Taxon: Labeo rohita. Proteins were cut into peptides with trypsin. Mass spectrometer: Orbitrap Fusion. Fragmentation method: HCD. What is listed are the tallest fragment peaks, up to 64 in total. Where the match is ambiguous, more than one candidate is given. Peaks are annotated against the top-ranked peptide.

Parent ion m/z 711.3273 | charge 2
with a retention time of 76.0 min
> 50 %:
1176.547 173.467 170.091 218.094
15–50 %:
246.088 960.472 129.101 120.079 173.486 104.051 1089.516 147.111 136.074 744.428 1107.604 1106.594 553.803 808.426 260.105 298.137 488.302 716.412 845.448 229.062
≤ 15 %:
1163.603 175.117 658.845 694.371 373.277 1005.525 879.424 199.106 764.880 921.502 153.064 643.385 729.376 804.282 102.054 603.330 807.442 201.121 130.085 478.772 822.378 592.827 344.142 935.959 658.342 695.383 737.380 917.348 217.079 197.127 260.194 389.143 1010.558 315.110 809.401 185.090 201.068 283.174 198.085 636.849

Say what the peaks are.
y1	147.111
y2	260.194
y3	373.277
y4	488.302
y5	603.330
y6	716.412
y7	845.448
y8	960.472
y9	1089.516
y10	1176.547
b2	246.088
y1-H2O	129.101
y1-NH3	130.085
b2-NH3	229.062
b3-H2O	315.110
a2	218.094
LDD internal	344.142
immonium E	102.054
immonium M	104.051

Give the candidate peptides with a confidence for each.
NMSEDELDDILK
Reliability: 99%
Could also be: none

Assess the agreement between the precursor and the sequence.
A theoretical m/z of 711.3269 puts the error at +0.6 ppm.

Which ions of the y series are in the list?
y1, y2, y3, y4, y5, y6, y7, y8, y9 and y10.